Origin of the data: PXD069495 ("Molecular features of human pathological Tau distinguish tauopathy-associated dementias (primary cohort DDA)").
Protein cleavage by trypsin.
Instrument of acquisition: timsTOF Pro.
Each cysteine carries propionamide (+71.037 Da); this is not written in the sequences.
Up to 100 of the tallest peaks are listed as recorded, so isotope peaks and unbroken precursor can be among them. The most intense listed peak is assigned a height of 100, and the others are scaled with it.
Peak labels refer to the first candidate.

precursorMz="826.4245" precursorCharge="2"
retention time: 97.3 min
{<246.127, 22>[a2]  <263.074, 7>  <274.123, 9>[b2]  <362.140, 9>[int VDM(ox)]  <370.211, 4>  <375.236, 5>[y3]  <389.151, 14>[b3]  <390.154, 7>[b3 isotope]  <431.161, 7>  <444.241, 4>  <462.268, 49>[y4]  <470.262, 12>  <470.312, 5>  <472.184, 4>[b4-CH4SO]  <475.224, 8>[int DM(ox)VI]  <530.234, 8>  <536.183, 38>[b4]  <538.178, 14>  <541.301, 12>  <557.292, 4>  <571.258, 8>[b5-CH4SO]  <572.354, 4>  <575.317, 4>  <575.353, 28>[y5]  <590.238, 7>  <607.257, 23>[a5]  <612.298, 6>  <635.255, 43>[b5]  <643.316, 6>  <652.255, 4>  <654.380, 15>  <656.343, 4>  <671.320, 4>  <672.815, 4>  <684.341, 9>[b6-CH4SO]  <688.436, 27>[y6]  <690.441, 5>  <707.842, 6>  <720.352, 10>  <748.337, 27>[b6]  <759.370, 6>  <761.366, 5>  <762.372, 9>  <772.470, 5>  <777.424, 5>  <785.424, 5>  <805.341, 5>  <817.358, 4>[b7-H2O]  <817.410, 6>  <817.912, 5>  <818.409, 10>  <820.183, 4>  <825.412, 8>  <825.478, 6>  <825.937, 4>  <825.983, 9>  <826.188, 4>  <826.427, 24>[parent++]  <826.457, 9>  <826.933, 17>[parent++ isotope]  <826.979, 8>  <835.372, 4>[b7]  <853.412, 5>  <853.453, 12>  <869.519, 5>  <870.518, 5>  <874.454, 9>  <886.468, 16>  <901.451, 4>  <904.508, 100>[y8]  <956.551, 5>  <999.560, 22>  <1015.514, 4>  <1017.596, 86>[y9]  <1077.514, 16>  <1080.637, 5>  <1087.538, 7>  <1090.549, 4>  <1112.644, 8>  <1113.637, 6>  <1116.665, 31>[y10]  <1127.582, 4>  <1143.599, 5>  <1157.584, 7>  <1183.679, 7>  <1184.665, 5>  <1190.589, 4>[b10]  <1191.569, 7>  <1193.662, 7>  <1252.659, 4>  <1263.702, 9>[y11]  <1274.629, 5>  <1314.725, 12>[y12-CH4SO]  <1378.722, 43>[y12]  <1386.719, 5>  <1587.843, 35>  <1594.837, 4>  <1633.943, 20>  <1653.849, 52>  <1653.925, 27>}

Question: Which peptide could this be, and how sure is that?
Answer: CVDM(ox)VISELISTVR (very high)

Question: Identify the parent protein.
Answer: Dynamin-1 (DNM1, Q05193), residues 427 to 440.

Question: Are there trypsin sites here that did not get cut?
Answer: None.

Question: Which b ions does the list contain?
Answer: b2, b3, b4, b5, b6, b7 and b10.

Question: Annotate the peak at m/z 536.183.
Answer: The peak at m/z 536.183 comes from b4, that is, the first 4 residues (CVDM), charge 1+.